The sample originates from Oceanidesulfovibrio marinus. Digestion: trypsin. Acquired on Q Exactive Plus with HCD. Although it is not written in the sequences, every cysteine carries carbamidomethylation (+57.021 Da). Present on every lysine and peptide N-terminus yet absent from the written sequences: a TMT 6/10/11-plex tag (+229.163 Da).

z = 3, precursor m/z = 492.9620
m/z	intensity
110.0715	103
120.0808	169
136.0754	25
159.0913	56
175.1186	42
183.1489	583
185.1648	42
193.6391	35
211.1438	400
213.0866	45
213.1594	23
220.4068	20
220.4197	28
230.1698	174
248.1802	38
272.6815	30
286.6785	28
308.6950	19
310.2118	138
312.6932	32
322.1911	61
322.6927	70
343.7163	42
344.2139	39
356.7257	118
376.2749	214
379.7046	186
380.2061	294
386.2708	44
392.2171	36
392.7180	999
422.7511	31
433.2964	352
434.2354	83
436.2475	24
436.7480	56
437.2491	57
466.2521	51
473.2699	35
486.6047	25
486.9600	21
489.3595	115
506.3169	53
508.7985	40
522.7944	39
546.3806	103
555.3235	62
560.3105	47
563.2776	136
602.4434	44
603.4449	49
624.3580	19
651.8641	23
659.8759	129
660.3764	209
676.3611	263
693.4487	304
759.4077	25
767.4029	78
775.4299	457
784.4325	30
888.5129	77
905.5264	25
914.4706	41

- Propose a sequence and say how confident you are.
    RWPDFLGK, 99%

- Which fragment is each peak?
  [(376.2749, "y1"), (433.2964, "y2"), (546.3806, "y3"), (693.4487, "y4"), (905.5264, "y6"), (386.2708, "b1"), (193.6391, "b1²⁺"), (286.6785, "b2²⁺"), (784.4325, "b4"), (392.7180, "b4²⁺"), (466.2521, "b5²⁺"), (522.7944, "b6²⁺"), (555.3235, "b2-NH3"), (767.4029, "b4-NH3"), (914.4706, "b5-NH3"), (486.9600, "precursor-H2O³⁺"), (120.0808, "imm F"), (159.0913, "imm W"), (230.1698, "cleaved tag")]

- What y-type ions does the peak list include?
  y1, y2, y3, y4 and y6.

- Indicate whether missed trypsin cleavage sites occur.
  missed=1; after R1.